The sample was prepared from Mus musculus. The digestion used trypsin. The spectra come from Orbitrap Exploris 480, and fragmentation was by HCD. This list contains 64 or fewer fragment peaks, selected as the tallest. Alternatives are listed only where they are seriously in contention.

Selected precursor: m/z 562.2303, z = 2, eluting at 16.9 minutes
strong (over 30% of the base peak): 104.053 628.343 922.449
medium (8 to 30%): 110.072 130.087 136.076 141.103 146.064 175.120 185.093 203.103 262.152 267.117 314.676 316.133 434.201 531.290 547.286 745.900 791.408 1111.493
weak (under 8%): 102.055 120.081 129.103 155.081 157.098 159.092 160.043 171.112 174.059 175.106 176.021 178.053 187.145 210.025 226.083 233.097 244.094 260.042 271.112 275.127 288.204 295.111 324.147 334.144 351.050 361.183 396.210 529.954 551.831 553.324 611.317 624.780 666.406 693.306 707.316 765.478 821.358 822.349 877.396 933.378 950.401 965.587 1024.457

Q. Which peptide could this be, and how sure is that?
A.
* [Acetyl]-MENC[Carbamidomethyl]LGDSR: very strong, 99%

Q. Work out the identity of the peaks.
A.
* 175.120 = y1
* 262.152 = y2
* 434.201 = y4
* 547.286 = y5
* 707.316 = y6
* 821.358 = y7
* 950.401 = y8
* 174.059 = b1
* 933.378 = y8-NH3
* 146.064 = a1
* 102.055 = immonium E
* 104.053 = immonium M